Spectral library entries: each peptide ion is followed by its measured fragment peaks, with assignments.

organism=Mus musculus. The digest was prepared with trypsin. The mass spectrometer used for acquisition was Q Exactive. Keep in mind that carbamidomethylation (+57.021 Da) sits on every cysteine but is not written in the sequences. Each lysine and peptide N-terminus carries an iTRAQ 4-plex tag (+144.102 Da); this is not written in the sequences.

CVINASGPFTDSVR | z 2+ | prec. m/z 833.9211
1522.748,26
1424.755,19
1423.757,16
1408.443,13
1362.704,14 (y13)
1263.635,16 (y12)
1161.660,34
1150.549,34 (y11)
1133.531,12 (y11-NH3)
1111.295,10
1110.543,12
1036.505,22 (y10)
992.456,10
965.464,18 (y9)
947.478,10
878.439,22 (y8)
829.524,23
821.414,11 (y7)
771.192,16
742.495,18
735.312,17
720.365,22
670.381,11
631.337,22 (b4)
623.317,18 (y12-H2O++)
605.306,26
562.275,12
537.275,10
536.284,14
533.254,11
517.291,22 (b3)
516.327,23
513.220,20
506.271,21
498.349,10
474.286,9
445.214,11
423.200,59
422.086,9
419.268,12
404.298,16
404.207,45 (b2)
402.247,11
391.246,11
388.267,10
376.212,18 (a2)
374.156,10
362.252,16
361.219,50 (y3)
359.239,11
355.070,12
335.149,38
305.140,84 (b1)
299.061,13
291.214,71
287.185,15
277.145,27 (a1)
274.151,23
259.225,12
257.161,10 (y2-NH3)
252.203,8
246.158,15
244.177,12
239.094,10
216.146,23
214.128,10
204.087,16
201.113,10
188.151,20
186.076,10
182.311,9
178.211,34
175.119,92 (y1)
169.133,10
163.242,8
163.119,10
159.091,13
145.109,100 (whole tag)
145.061,7
144.289,8
138.055,39
136.075,19
128.931,7
126.055,23
121.287,7
120.081,9 (Imm-F)
110.071,17
102.095,6
102.055,6
101.088,6
Probability correct: 99%

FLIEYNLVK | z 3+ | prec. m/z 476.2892
924.495,6 (b6)
907.473,1 (b6-NH3)
896.503,2 (a6)
879.476,1
810.451,7 (b5)
792.437,2 (b5-H2O)
782.456,2 (a5)
764.447,2
763.449,2 (y5-NH3)
647.389,49 (b4)
646.386,2
645.384,1
622.294,2
619.393,4 (a4)
617.413,5 (y4)
600.384,3 (y4-NH3)
600.327,1
582.301,1
530.330,1
522.304,4
518.346,34 (b3)
516.341,2
512.264,1
503.367,14 (y3)
494.310,2
490.351,9 (a3)
469.216,3
458.254,1
450.245,2
445.245,2
415.284,1
409.220,3
405.261,48 (b2)
404.300,2
404.208,1
403.256,2
390.283,63 (y2)
389.283,3
388.280,2
377.267,3 (a2)
363.215,1
346.176,5
327.141,3
311.089,3
304.161,1
301.199,2
292.178,21 (b1)
291.215,100 (y1)
290.211,3
289.212,4
282.181,2
280.140,2
280.112,1
278.113,5 (int. YN)
275.103,3
274.188,2 (y1-NH3)
265.118,1
264.183,4 (a1)
262.151,11
259.143,1
258.194,1
247.107,9
246.193,5
246.157,1
234.152,1
233.092,1
230.198,2
228.182,3
228.134,2 (int. NL)
216.146,1
200.139,5 (int. NL-CO)
199.180,2
195.087,1
185.165,3
183.113,4
182.081,3
175.119,8
171.121,3
165.055,2
159.091,1
158.093,2
157.133,1
155.118,2
147.044,1
145.108,13 (whole tag)
136.076,59 (Imm-Y)
133.043,1
120.081,17 (Imm-F)
119.049,2
110.071,4
102.055,5 (Imm-E)
Probability correct: 99%

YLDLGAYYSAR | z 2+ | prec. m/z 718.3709
1291.634,79
1290.687,23
1273.638,6
1191.612,21
1174.588,14
1173.603,6
1128.569,45 (y10)
1063.554,13
1046.532,9
1015.485,41 (y9)
998.460,5 (y9-NH3)
943.498,7
940.492,5 (b7)
935.495,18
900.458,100 (y8)
883.435,4 (y8-NH3)
882.449,4 (y8-H2O)
879.407,4
876.462,5
834.448,10
787.374,51 (y7)
777.428,20 (b6)
771.328,3
770.345,3 (y7-NH3)
763.378,7
735.378,9
730.352,8 (y6)
709.381,5
706.390,17 (b5)
700.415,4
683.303,4
682.401,4
659.315,10 (y5)
649.370,7 (b4)
642.289,4 (y5-NH3)
633.325,4
607.320,7
601.344,6
583.333,8
572.317,11
540.282,3
536.284,70 (b3)
535.283,3
520.241,6
500.296,10
496.252,8 (y4)
492.293,41
492.248,3
479.225,10 (y4-NH3)
472.299,3
470.261,3
458.273,4
440.213,4
421.258,8 (b2)
419.244,7
405.213,4 (int. LGAY)
392.181,5
389.262,4
379.209,5
377.218,4
372.236,9
362.183,6
357.177,13 (int. DLGA)
343.160,3
333.188,7 (y3)
329.181,3
327.133,3 (int. YY)
316.162,10 (y3-NH3)
308.173,36 (b1)
304.129,3
299.138,5 (int. YY-CO)
298.097,3
292.129,8 (int. GAY)
291.215,4
286.140,6 (int. DLG)
280.178,15 (a1)
258.193,3
257.124,3
247.110,3
246.156,7 (y2)
244.177,14
244.093,6
242.150,4 (int. LGA)
232.140,6
229.130,7 (y2-NH3)
229.118,3 (int. LD)
228.134,3
216.182,13
215.114,5
201.123,3 (int. LD-CO)
175.119,55 (y1)
159.076,3 (int. SA)
158.092,17 (y1-NH3)
157.108,3 (y1-H2O)
145.108,73 (whole tag)
136.076,33 (Imm-Y)
133.043,5
120.081,12
112.087,5 (Imm-R-NH3)
110.071,14
Probability correct: 99%